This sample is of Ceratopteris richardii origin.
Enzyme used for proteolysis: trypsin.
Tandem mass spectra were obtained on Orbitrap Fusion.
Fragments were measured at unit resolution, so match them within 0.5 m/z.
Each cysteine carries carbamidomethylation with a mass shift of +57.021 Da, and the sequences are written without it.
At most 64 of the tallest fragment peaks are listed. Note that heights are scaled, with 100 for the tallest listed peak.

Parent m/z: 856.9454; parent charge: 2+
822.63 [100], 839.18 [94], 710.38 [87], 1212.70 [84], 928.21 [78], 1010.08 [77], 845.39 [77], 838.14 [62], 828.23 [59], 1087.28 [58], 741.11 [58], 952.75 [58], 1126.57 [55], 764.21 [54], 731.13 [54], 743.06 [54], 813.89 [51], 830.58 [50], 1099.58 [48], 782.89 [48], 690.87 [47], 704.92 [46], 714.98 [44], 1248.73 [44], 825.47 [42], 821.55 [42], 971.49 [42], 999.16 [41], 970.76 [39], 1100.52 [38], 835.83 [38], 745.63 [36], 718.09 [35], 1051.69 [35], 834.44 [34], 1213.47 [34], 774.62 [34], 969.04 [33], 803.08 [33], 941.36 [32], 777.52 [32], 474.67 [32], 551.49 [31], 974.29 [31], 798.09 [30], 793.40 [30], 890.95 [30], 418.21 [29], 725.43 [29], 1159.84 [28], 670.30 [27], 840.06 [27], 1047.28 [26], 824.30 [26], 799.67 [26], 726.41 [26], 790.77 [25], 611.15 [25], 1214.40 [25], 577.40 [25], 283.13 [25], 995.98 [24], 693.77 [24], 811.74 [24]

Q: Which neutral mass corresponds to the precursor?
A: Neutral mass = 2 × (m/z − 1.00728) = 1711.876 Da.

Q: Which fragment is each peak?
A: 710.38 is y6; 1212.70 is y10; 764.21 is y13++; 1099.58 is y9; 970.76 is y8; 1100.52 is y9 iso1; 418.21 is y4; 725.43 is b7-H2O; 283.13 is b3-H2O

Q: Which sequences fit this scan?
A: SVNSLLEIFYESVGR (98%)

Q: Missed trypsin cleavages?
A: The peptide contains none.